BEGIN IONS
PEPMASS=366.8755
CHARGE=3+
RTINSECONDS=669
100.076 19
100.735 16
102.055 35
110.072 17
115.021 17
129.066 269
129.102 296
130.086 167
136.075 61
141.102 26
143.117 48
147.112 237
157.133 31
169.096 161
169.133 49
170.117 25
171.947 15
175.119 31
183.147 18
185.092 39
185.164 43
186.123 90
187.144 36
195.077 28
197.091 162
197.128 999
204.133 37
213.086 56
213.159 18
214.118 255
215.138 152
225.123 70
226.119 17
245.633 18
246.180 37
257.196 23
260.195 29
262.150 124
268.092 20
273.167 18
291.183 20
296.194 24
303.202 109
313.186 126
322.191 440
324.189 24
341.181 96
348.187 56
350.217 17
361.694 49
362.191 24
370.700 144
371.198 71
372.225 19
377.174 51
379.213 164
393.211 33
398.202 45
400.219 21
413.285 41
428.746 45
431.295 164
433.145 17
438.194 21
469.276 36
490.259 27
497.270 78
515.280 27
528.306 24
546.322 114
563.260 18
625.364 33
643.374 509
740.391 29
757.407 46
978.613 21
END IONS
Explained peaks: 102.055: a1+; 129.102: y1-H2O+; 130.086: y1-NH3+; 147.112: y1+; 185.092: int(PD-CO); 185.164: int(IV-CO); 186.123: int(KG); 213.086: int(PD); 213.159: int(IV); 214.118: int(VN); 215.138: a2+; 225.123: b2-H2O+; 246.180: y2+; 303.202: y3+; 313.186: y6-H2O++; 322.191: y6++; 324.189: b3-H2O+; 341.181: int(PDK); 370.700: y7-NH3++; 379.213: y7++; 398.202: int(PDKG); 400.219: int(DKGV); 413.285: y4-H2O+; 428.746: y8++; 431.295: y4+; 497.270: int(PDKGV); 528.306: y5-H2O+; 546.322: y5+; 625.364: y6-H2O+; 643.374: y6+; 740.391: y7-NH3+
Match: EIVNPDKGVK
Est. probability: 99%
Modifications: none; Monoisotopic mass: 1097.6081 Da; Share of listed intensity explained: 56%; Bond coverage: 8 of 9

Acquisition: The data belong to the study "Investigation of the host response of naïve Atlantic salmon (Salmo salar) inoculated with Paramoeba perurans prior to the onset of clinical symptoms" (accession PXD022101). Sample organism: Salmo salar. Recorded for this sample: material: blood serum. Proteins were proteolysed with trypsin. Setup: Q Exactive, HCD.